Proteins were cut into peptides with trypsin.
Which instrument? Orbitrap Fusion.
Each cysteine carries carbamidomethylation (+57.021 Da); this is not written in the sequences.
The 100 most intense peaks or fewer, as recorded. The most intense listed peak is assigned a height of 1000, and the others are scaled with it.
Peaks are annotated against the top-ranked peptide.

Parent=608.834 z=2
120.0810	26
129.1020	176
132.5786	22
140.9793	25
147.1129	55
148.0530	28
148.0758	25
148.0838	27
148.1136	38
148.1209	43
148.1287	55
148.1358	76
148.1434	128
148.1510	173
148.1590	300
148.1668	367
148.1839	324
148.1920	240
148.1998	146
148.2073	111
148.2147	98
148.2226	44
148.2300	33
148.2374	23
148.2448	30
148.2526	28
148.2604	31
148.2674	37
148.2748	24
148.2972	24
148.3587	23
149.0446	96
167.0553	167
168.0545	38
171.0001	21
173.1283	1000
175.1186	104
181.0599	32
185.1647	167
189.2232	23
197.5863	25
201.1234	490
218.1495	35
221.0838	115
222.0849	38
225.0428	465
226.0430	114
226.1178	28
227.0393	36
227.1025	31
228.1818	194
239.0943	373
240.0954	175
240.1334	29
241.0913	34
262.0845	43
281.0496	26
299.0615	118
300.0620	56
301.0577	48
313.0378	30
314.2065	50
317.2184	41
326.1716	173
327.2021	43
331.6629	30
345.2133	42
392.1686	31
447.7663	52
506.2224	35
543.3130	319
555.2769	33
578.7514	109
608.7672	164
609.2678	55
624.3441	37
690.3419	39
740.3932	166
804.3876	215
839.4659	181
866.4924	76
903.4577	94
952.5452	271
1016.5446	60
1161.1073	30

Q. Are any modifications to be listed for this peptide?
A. Yes - oxidation on M6.

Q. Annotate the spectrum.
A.
* 147.11 = y1
* 218.15 = y2
* 317.22 = y3
* 543.31 = y5
* 690.34 = y6
* 804.39 = y7
* 903.46 = y8
* 1016.54 = y9
* 201.12 = b2
* 314.21 = b3
* 129.10 = y1-H2O
* 740.39 = y7-CH4SO
* 839.47 = y8-CH4SO
* 952.55 = y9-CH4SO
* 173.13 = a2
* 326.17 = int PEV
* 327.20 = int IVN

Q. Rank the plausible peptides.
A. {"TVIVNM[Oxidation]PEVAK": "99%"}

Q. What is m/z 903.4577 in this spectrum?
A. It is y8 at m/z 903.4577: the last 8 residues (VNMPEVAK), charge 1+.